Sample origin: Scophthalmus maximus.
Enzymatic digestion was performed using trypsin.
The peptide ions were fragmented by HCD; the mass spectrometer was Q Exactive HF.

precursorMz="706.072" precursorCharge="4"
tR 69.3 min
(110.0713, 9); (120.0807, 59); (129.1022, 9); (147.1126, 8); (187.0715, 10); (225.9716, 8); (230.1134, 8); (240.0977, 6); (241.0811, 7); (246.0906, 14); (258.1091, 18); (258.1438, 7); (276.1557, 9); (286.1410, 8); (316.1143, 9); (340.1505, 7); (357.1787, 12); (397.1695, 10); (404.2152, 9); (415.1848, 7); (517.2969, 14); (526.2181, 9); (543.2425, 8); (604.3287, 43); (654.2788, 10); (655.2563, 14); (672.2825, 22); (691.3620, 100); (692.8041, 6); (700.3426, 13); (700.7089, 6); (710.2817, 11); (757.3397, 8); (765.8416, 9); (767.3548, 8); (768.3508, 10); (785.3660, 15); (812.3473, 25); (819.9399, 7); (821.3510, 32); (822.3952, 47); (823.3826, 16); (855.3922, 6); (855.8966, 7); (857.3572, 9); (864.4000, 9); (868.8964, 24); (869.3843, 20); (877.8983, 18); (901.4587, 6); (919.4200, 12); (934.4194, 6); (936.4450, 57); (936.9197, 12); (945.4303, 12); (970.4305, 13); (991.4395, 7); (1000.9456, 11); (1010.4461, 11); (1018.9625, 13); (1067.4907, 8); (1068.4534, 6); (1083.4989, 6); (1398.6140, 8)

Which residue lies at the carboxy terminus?
K (lysine).

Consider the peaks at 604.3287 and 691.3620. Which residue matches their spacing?
The gap comes to 87.0333. The residue that fits is serine (S), residue mass 87.0320.

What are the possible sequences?
QEVGEELFDEAHEQLMNMSSLQEK
Certainty: 0.99

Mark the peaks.
147.1126 is y1+; 276.1557 is y2+; 404.2152 is y3+; 517.2969 is y4+; 604.3287 is y5+; 691.3620 is y6+; 822.3952 is y7+; 936.4450 is y8+; 1067.4907 is y9+; 823.3826 is y14++; 945.4303 is y16++; 1018.9625 is y17++; 855.3922 is y22+++; 258.1091 is b2+; 357.1787 is b3+; 543.2425 is b5+; 672.2825 is b6+; 785.3660 is b7+; 692.8041 is b12++; 821.3510 is b14++; 877.8983 is b15++; 129.1022 is y1-H2O+; 258.1438 is y2-H2O+; 919.4200 is y8-NH3+; 936.9197 is y16-NH3++; 1010.4461 is y17-NH3++; 240.0977 is b2-H2O+; 241.0811 is b2-NH3+; 340.1505 is b3-NH3+; 397.1695 is b4-NH3+; 526.2181 is b5-NH3+; 654.2788 is b6-H2O+; 655.2563 is b6-NH3+; 767.3548 is b7-H2O+; 768.3508 is b7-NH3+; 812.3473 is b14-H2O++; 868.8964 is b15-H2O++; 869.3843 is b15-NH3++; 934.4194 is b16-H2O++; 991.4395 is b17-H2O++; 230.1134 is a2+; 187.0715 is int. GE; 246.0906 is int. MN; 286.1410 is int. EVG; 316.1143 is int. GEE; 415.1848 is int. EVGE; 110.0713 is imm(H); 120.0807 is imm(F)

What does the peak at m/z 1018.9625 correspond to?
m/z 1018.9625, ion y17++, the last 17 residues (FDEAHEQLMNMSSLQEK), charge 2+.